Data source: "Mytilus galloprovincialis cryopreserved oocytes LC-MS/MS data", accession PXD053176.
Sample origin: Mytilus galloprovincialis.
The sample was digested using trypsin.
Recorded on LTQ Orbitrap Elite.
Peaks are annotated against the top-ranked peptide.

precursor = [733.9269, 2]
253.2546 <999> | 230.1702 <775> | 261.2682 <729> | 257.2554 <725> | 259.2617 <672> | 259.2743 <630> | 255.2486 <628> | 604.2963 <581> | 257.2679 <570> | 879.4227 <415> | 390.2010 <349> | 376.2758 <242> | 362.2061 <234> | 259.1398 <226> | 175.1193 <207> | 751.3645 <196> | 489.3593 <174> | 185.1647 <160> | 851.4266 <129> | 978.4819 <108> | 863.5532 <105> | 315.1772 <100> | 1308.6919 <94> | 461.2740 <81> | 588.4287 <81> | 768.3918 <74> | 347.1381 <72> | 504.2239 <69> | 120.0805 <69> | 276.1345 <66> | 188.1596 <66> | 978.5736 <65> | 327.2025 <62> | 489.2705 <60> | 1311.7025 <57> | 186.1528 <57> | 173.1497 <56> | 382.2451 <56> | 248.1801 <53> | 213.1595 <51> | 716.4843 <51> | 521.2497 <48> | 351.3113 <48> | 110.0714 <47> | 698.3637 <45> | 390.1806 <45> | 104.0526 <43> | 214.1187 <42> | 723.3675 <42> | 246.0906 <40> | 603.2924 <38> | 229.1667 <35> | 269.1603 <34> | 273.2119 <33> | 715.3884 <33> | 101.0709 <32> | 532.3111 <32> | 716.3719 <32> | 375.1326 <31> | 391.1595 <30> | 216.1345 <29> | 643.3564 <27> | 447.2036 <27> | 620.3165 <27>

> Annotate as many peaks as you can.
376.2758 (y1), 489.3593 (y2), 588.4287 (y3), 716.4843 (y4), 863.5532 (y5), 978.5736 (y6), 390.2010 (b1), 489.2705 (b2), 604.2963 (b3), 751.3645 (b4), 879.4227 (b5), 978.4819 (b6), 362.2061 (a1), 461.2740 (a2), 723.3675 (a4), 851.4266 (a5), 391.1595 (internal DFQ), 101.0709 (immonium Q), 120.0805 (immonium F), 230.1702 (cleaved tag)

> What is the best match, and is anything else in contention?
[TMT6plex]-C[Carbamidomethyl]VDFQVLK[TMT6plex], near certain